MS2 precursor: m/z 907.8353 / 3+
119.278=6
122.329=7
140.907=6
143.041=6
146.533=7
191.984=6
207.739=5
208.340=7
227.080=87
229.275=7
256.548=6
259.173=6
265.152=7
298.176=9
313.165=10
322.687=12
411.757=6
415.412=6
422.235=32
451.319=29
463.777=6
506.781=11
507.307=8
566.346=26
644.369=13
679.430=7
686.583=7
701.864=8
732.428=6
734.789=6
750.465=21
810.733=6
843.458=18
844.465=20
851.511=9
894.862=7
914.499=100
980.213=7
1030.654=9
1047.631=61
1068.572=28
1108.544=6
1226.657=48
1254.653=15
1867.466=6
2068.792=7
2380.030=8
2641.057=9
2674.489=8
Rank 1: [+304.2071]-TTHAQAPGWFTTAPVTAIDK[+304.2071], near certain, 99%
Elemental formula: C112[13C]14H195N27[15N]4O35; Theoretical neutral mass: 2720.4783 Da; Mass error: +2.1 ppm; Backbone bonds with an ion: 12 of 19; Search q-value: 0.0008; Measured neutral mass: 2720.484 Da; Order not shown by the fragments: T1-T2, A4-Q5, P7-G8, F10-A13, P14-V15
Annotated peaks:
int PVT	298.176
b3(2+)	322.687
b5(2+)	422.235
y1	451.319
b2	507.307
y2	566.346
b3	644.369
y3	679.430
y4	750.465
b5	843.458
y5	851.511
b6	914.499
y7	1047.631
b8	1068.572
a9	1226.657
b9	1254.653

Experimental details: Peptides were generated by digestion with trypsin. What were the spectra measured on? Orbitrap Exploris 480. The software merged each recognised isotope cluster into one peak at charge 1.